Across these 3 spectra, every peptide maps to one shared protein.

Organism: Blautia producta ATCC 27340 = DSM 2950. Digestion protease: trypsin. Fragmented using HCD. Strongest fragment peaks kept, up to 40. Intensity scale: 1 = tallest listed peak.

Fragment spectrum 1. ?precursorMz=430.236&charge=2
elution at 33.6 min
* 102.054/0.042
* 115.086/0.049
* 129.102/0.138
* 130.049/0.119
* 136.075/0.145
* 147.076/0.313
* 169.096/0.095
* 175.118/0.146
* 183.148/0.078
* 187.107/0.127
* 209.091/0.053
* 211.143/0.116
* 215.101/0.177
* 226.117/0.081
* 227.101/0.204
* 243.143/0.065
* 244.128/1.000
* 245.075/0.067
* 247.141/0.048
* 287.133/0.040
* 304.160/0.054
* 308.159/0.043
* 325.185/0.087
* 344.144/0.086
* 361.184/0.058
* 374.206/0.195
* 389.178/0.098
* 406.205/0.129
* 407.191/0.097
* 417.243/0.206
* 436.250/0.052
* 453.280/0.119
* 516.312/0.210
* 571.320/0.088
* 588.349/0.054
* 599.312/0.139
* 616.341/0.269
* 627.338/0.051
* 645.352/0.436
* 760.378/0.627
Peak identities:
m/z 147.076: y1 +Q
m/z 244.128: y2 +P
m/z 407.191: y3 +Y
m/z 243.143: b2 +KN
m/z 453.280: b4 +PI
m/z 616.341: b5 +Y
m/z 130.049: y1-NH3
m/z 227.101: y2-NH3
m/z 389.178: y3-H2O
m/z 226.117: b2-NH3
m/z 436.250: b4-NH3
m/z 599.312: b5-NH3
m/z 588.349: a5
m/z 183.148: int. PI-CO
m/z 211.143: int. PI
m/z 325.185: int. NPI
m/z 374.206: int. PIY
m/z 136.075: imm Y
Possible peptides:
1. KNPIYPQ, confident

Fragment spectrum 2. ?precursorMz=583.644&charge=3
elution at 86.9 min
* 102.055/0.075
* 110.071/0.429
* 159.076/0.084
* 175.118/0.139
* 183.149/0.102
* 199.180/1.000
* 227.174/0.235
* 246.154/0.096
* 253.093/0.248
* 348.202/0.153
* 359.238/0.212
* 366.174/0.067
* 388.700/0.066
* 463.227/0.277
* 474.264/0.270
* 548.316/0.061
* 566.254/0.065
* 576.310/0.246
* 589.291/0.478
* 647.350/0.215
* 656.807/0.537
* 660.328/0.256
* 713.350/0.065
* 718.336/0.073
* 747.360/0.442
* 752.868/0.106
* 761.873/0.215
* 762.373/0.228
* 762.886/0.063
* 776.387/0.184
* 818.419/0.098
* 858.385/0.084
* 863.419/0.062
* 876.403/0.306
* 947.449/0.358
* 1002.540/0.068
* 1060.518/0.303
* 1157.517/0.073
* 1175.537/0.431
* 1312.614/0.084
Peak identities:
m/z 175.118: y1 +R
m/z 246.154: y2 +A
m/z 359.238: y3 +I
m/z 474.264: y4 +D
m/z 589.291: y5 +D
m/z 660.328: y6 +A
m/z 747.360: y7 +S
m/z 876.403: y8 +E
m/z 947.449: y9 +A
m/z 1060.518: y10 +L
m/z 1175.537: y11 +D
m/z 1312.614: y12 +H
m/z 656.807: y12(2+)
m/z 713.350: y13(2+) +L
m/z 761.873: y14(2+) +P
m/z 818.419: y15(2+) +L
m/z 227.174: b2 +LL
m/z 858.385: y8-H2O
m/z 752.868: y14-H2O(2+)
m/z 199.180: a2
m/z 159.076: int. SA
m/z 253.093: int. HD
m/z 348.202: int. PLH
m/z 366.174: int. LHD
m/z 463.227: int. PLHD
m/z 576.310: int. PLHDL
m/z 647.350: int. PLHDLA
m/z 102.055: imm E
m/z 110.071: imm H
m/z 762.373: y14(2+) isotope
Possible peptides:
1. LLPLHDLAESADDIAR, confident

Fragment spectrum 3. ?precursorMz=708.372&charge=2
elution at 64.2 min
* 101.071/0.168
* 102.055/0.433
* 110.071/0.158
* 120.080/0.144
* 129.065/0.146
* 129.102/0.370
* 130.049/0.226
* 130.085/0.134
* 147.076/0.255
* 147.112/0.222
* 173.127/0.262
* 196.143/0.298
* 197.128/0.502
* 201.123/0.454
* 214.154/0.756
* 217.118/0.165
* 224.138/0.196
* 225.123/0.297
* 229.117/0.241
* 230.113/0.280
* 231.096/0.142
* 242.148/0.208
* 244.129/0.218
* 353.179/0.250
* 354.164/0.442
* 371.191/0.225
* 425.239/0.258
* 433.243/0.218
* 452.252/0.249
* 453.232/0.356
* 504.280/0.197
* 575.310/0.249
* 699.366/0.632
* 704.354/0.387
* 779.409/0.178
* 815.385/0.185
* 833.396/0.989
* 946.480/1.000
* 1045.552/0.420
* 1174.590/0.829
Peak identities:
m/z 147.112: y1 +K
m/z 433.243: y4 +NTA
m/z 504.280: y5 +A
m/z 575.310: y6 +A
m/z 704.354: y7 +E
m/z 833.396: y8 +E
m/z 946.480: y9 +I
m/z 1045.552: y10 +V
m/z 1174.590: y11 +E
m/z 242.148: b2 +QI
m/z 371.191: b3 +E
m/z 129.102: y1-H2O
m/z 130.085: y1-NH3
m/z 201.123: y2-NH3
m/z 815.385: y8-H2O
m/z 224.138: b2-H2O
m/z 225.123: b2-NH3
m/z 353.179: b3-H2O
m/z 354.164: b3-NH3
m/z 452.252: b4-H2O
m/z 453.232: b4-NH3
m/z 101.071: a1
m/z 214.154: a2
m/z 699.366: prec-H2O(2+)
m/z 229.117: int. EV
m/z 102.055: imm E
Possible peptides:
1. QIEVIEEAANTAK, confident

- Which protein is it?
  DUF1657 domain-containing protein (GXM18_18395, A0ABX6JAW9).

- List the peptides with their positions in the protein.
  LLPLHDLAESADDIAR (21-36), QIEVIEEAANTAK (48-60), KNPIYPQ (61-67).

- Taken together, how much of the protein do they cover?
  Sequence coverage is 54% (36 of 67 residues).